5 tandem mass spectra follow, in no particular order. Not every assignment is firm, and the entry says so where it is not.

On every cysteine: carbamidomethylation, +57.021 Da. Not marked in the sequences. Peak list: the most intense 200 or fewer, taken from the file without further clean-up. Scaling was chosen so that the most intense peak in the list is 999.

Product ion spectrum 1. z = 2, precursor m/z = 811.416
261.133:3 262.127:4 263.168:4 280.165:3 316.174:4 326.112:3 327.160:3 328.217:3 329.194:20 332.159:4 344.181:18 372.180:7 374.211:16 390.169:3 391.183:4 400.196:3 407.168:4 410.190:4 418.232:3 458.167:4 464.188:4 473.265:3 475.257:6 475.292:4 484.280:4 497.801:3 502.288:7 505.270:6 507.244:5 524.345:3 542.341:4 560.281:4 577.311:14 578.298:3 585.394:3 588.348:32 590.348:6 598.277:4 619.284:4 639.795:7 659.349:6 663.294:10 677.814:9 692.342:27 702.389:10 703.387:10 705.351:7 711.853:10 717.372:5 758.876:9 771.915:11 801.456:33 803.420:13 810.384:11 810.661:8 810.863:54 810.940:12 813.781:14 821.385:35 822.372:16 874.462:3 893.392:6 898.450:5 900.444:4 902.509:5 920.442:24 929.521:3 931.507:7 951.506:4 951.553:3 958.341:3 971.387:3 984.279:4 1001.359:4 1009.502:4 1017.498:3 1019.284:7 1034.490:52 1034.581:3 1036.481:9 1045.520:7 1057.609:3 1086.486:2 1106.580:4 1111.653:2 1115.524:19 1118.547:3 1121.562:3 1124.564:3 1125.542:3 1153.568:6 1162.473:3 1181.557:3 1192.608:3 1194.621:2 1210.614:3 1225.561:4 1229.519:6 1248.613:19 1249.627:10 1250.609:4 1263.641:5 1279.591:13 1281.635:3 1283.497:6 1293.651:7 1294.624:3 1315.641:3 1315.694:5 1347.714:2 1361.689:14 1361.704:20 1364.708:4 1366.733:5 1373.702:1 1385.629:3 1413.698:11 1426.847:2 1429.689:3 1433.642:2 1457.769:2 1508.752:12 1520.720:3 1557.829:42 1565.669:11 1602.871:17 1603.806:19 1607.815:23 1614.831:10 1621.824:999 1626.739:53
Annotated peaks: 329.194 is y3 | 577.311 is y5 | 692.342 is y6 | 821.385 is y7 | 920.442 is y8 | 1034.490 is y9 | 1248.613 is y10 | 1361.704 is y11 | 1508.752 is y12 | 374.211 is b3 | 588.348 is b4 | 702.389 is b5 | 801.456 is b6 | 1045.520 is b8 | 1192.608 is b9 | 1293.651 is b10 | 560.281 is y5-NH3 | 524.345 is b4-CH4SO | 1429.689 is b12-H2O | 1621.824 is precursor
Sequences that fit:
- IM(ox)LK(hib)NVEDFTGPR (confidence 90%)
Mods: oxidation on M2 and hydroxyisobutyrylation on K4; Source protein: Signal peptidase complex subunit 3 (Spcs3, Q6ZWQ7)

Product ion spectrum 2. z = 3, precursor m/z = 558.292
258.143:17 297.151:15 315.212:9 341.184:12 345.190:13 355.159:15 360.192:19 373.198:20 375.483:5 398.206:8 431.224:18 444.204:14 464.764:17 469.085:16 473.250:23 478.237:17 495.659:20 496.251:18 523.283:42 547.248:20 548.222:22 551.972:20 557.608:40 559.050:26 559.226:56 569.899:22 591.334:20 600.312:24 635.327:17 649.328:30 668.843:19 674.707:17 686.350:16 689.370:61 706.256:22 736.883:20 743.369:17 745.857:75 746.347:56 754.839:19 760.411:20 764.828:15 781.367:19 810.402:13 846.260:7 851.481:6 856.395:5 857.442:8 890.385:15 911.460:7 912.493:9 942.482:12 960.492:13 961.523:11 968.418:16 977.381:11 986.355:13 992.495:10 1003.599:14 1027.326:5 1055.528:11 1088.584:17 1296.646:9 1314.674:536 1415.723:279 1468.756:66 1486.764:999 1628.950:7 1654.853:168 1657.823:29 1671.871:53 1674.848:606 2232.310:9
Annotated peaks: 689.370 is y5 | 345.190 is y5^2 | 760.411 is y6 | 1088.584 is y8 | 1314.674 is y10 | 1415.723 is y11 | 1486.764 is y12 | 258.143 is b3 | 600.312 is y9-H2O^2 | 649.328 is y10-NH3^2 | 1468.756 is y12-H2O | 341.184 is b4-H2O | 355.159 is internal PEQ
Sequences that fit:
- SVATPEQK(lac)ALTYHR (confidence 40%)
- anything else (confidence 60%)

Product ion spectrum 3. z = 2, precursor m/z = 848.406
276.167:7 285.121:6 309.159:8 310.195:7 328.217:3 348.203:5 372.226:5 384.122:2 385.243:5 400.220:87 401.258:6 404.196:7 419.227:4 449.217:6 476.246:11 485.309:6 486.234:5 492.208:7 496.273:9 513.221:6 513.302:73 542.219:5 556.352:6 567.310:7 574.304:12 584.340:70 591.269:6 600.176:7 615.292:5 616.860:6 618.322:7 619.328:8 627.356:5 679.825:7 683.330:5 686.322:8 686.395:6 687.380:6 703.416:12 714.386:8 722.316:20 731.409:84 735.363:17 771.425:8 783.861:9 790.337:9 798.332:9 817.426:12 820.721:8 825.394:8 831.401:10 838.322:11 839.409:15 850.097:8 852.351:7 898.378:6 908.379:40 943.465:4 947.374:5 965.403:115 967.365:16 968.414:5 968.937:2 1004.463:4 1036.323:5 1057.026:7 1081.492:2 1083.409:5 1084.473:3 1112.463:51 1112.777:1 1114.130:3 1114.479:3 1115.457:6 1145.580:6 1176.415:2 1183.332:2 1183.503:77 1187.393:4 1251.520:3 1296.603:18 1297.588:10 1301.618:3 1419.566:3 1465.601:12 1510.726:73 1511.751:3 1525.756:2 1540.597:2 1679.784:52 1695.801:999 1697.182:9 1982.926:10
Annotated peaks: 276.167 is y2 | 476.246 is y4 | 591.269 is y5 | 722.316 is y6 | 908.379 is y8 | 965.403 is y9 | 1112.463 is y10 | 1183.503 is y11 | 1296.603 is y12 | 1510.726 is y13 | 400.220 is b3 | 513.302 is b4 | 584.340 is b5 | 731.409 is b6 | 496.273 is b4-NH3 | 567.310 is b5-NH3 | 714.386 is b6-NH3 | 372.226 is a3 | 485.309 is a4 | 703.416 is a6 | 839.409 is precursor-H2O^2 | 1695.801 is precursor
Sequences that fit:
- GQK(hib)IAFGGEMDEATR (confidence 90%)
Mods: hydroxyisobutyrylation on K3

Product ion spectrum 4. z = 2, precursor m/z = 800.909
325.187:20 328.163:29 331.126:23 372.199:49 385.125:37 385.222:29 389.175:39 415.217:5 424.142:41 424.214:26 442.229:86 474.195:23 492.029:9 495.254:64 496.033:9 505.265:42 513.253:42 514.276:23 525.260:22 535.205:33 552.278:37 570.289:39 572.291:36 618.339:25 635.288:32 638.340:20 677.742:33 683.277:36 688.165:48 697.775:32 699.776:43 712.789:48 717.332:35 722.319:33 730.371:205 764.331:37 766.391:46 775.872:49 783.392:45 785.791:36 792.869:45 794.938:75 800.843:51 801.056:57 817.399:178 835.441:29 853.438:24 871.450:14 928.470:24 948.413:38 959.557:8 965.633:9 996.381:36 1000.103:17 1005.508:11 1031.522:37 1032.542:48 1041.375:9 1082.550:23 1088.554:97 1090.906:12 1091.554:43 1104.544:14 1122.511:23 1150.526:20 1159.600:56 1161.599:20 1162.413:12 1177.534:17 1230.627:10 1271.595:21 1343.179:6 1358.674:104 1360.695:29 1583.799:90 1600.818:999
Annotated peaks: 730.371 is y6 | 817.399 is y7 | 1031.522 is y8 | 1088.554 is y9 | 1159.600 is y10 | 1230.627 is y11 | 1358.674 is y12 | 442.229 is b4 | 570.289 is b6 | 871.450 is b8 | 424.214 is b4-H2O | 495.254 is b5-H2O | 552.278 is b6-H2O | 853.438 is b8-H2O | 1600.818 is precursor | 328.163 is internal QAAG
Sequences that fit:
- ELQAAGK(hib)SPEDLEK (confidence 90%)
Mods: hydroxyisobutyrylation on K7

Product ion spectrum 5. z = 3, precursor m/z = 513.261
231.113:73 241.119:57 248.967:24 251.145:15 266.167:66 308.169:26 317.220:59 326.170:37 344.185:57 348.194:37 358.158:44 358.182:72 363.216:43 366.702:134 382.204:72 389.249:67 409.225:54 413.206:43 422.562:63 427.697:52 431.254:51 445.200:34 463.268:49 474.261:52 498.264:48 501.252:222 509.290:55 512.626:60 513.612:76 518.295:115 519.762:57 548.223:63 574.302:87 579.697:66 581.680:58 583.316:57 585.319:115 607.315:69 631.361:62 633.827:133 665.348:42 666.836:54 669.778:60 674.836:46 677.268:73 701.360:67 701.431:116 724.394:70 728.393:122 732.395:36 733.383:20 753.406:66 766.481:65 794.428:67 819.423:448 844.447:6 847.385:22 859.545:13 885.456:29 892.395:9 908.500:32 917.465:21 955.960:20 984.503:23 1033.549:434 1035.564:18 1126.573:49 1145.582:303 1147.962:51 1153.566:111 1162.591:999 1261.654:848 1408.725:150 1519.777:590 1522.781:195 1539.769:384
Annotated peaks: 317.220 is y3 | 585.319 is y5 | 732.395 is y6 | 366.702 is y6^2 | 819.423 is y7 | 1033.549 is y8 | 1162.591 is y9 | 1261.654 is y10 | 1408.725 is y11 | 1145.582 is y9-NH3 | 358.182 is b3-H2O | 701.360 is b5-H2O | 348.194 is a3
Sequences that fit:
- EFVEK(hib)SFMHIGK (confidence 90%)
Mods: hydroxyisobutyrylation on K5; Source protein: GDP-mannose 4,6 dehydratase (Gmds, Q8K0C9)

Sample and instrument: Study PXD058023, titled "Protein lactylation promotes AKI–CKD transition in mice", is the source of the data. Taxon: Mus musculus. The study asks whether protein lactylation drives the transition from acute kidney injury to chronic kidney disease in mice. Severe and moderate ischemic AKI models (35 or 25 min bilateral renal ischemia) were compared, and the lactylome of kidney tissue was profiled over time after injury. Kidney tissue ground in liquid nitrogen and lysed in 8 M urea with deacetylase inhibitors (NAM, TSA). Proteins reduced with DTT, alkylated with iodoacetamide and digested with trypsin. Lactyl-lysine peptides enriched, analysed by LC-MS/MS on a timsTOF Pro. For digestion, trypsin was used. Instrument: timsTOF Pro. Multiply charged fragments may be listed at their singly charged m/z, since the data were charge-deconvoluted.